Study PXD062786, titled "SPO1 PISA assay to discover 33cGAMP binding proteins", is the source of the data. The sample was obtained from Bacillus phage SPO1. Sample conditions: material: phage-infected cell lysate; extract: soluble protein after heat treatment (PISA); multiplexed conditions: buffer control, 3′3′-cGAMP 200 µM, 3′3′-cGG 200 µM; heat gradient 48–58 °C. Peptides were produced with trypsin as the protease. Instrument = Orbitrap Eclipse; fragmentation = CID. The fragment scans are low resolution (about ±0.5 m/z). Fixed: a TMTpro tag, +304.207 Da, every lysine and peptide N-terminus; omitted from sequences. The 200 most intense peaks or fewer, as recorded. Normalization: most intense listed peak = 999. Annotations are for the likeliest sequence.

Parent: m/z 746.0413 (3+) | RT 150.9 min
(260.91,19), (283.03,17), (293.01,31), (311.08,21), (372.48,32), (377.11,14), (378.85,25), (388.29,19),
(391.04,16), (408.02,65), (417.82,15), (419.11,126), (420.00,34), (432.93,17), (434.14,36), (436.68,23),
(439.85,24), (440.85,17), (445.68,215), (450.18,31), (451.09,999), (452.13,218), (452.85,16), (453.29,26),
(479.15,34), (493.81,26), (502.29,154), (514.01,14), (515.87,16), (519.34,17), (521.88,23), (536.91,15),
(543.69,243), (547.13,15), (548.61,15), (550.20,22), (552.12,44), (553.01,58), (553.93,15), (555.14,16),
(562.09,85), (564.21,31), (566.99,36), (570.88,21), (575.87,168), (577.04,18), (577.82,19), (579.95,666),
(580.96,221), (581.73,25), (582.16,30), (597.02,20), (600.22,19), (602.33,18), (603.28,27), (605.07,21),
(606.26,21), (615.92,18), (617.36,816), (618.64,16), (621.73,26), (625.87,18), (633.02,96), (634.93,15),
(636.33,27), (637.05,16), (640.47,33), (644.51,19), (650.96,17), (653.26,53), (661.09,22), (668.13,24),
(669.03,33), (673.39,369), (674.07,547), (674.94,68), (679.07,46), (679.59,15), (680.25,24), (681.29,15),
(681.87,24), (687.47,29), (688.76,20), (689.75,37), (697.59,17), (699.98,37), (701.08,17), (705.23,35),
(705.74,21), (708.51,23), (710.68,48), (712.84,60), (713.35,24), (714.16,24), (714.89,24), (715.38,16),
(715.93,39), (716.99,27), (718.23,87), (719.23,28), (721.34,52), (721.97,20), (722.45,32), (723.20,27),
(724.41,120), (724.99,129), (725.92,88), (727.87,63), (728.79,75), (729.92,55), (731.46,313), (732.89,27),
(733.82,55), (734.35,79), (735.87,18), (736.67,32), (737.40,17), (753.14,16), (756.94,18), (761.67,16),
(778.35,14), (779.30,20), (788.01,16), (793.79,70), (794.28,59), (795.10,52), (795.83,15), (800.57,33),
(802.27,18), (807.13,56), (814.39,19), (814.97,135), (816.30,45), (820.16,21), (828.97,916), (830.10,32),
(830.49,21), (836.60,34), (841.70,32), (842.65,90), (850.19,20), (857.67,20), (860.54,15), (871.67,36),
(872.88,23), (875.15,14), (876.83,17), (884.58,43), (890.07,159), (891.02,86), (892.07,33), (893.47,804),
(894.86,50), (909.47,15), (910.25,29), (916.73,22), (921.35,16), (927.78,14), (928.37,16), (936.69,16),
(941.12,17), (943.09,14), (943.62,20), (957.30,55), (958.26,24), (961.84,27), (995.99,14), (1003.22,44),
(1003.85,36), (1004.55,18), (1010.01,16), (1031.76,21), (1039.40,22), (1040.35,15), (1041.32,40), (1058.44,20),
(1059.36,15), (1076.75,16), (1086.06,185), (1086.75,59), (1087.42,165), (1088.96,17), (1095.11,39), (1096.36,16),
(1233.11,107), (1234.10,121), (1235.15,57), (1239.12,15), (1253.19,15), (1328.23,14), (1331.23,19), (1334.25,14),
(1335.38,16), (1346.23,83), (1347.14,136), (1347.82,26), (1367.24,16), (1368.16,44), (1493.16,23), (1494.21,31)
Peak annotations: 419.11 -> b_1 | 420.00 -> b_1+i | 445.68 -> y_4²⁺ | 451.09 -> y_1 | 452.13 -> y_1+i | 502.29 -> y_5²⁺ | 543.69 -> b_6²⁺ | 562.09 -> y_2-H2O | 575.87 -> y_6²⁺ | 579.95 -> y_2 | 580.96 -> y_2+i | 617.36 -> b_7²⁺ | 674.07 -> b_8²⁺ | 679.07 -> b_3 | 724.99 -> y_3-H2O | 828.97 -> b_10²⁺ | 890.07 -> y_4 | 891.02 -> y_4+i | 893.47 -> b_11²⁺ | 1003.22 -> y_5 | 1086.06 -> b_6 | 1233.11 -> b_7 | 1346.23 -> b_8
Suggested sequence: NPYDYEFLM(+15.99)YEK
Confidence: 99%
Calculated monoisotopic mass: 2235.1055 Da
Intensity explained: 53%
Backbone bonds with an ion: 7 of 11
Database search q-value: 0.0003